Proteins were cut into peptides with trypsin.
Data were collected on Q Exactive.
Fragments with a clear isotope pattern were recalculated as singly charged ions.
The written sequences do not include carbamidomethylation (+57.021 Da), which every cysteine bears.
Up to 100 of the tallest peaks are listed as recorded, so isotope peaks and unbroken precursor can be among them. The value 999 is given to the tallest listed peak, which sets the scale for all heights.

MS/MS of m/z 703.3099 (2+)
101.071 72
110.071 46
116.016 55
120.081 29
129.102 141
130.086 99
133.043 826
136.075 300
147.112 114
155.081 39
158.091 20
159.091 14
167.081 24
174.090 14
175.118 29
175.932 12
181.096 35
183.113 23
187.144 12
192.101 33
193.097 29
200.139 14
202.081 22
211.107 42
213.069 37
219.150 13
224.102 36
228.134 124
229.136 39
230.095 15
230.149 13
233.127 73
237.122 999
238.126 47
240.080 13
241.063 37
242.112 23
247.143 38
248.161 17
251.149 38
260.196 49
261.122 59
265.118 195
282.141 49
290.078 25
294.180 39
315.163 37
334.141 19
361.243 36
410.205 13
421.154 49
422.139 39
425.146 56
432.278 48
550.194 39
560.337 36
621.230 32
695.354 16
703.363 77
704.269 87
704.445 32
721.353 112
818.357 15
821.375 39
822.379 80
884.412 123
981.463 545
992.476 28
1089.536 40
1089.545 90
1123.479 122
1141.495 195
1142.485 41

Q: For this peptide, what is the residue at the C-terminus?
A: Lysine (K).

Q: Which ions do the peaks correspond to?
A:
y1 +K: 147.112
y2 +L: 260.196
y3 +T: 361.243
y4 +A: 432.278
y6 +CQ[+0.9840]: 721.353
y7 +Y: 884.412
y8 +P: 981.463
y9 +C: 1141.495
b2 +TY: 265.118
b3 +C: 425.146
y1-H2O: 129.102
y1-NH3: 130.086
y9-H2O: 1123.479
a2: 237.122
internal-PY-CO: 233.127
internal-PY: 261.122
internal-CQ[+0.9840]: 290.078
internal-YCP: 421.154
internal-PYCQ[+0.9840]: 550.194
internal-PYCQ[+0.9840]A: 621.230
immonium C(cam): 133.043
immonium Y: 136.075
a2 iso1: 238.126

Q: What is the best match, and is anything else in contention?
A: TYCPYCQ[+0.9840]ATLK, 98%

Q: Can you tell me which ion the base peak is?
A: Ion: a2. m/z: 237.122. Corresponds to the first 2 residues (TY), charge 1+, minus CO.

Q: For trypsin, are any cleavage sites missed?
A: It has none.